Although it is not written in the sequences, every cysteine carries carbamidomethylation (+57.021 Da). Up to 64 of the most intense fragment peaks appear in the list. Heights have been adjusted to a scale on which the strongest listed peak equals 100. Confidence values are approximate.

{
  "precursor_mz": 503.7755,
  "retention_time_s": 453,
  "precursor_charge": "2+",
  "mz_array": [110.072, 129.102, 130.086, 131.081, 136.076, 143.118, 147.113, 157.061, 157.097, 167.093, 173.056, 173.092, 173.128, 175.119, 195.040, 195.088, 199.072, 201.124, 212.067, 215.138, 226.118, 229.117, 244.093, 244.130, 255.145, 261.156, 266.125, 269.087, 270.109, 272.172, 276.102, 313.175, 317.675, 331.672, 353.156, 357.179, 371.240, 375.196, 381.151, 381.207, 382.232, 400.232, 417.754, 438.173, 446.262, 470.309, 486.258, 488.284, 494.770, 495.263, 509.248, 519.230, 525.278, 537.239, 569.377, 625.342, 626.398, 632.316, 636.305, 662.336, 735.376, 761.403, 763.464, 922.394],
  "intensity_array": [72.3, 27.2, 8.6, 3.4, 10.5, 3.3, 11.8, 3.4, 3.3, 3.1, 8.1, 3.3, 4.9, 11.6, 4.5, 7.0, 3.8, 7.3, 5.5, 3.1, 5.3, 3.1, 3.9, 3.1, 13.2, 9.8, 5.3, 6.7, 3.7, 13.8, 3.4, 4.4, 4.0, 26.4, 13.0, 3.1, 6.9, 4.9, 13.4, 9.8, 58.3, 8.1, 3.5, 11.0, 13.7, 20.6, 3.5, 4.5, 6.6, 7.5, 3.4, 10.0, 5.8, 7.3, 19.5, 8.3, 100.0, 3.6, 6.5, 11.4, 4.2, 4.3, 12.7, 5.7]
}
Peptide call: DGAHGVVVPR
ID confidence: secure, 99%
Modifications: none
Chemical formula: C43H71N15O13
Error: +0.9 ppm
Matched intensity: 69%
Cleavages seen: 9 of 9
Organism: Saccharomyces cerevisiae
Observed mass: 1005.536 Da
Residues whose order the peaks leave open: none
Annotated peaks:
mz,ion
110.072,imm(H)
129.102,int(GV-CO)
157.097,int(GV)
167.093,int(HG-CO)
173.056,b2
175.119,y1
195.088,int(HG)
244.093,b3
255.145,y2-NH3
266.125,int(GAH)
272.172,y2
353.156,a4
371.240,y3
381.151,b4
382.232,y7^2+
417.754,y8^2+
438.173,b5
446.262,y9^2+
470.309,y4
494.770,precursor-H2O^2+
495.263,precursor-NH3^2+
509.248,a6
519.230,b6-H2O
537.239,b6
569.377,y5
626.398,y6
636.305,b7
735.376,b8
763.464,y7

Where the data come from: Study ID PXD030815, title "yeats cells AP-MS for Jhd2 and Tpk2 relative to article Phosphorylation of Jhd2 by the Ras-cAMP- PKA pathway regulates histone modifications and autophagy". Organism of origin: Saccharomyces cerevisiae. The sample: material: affinity-purified protein complexes from cell lysate; medium: YPD rich medium; time: grown to OD600 1.0; extract: anti-FLAG or IgG bead affinity purification, on-bead trypsin digest. The sample was digested using trypsin. Note that the data were acquired on Q Exactive HF with HCD fragmentation.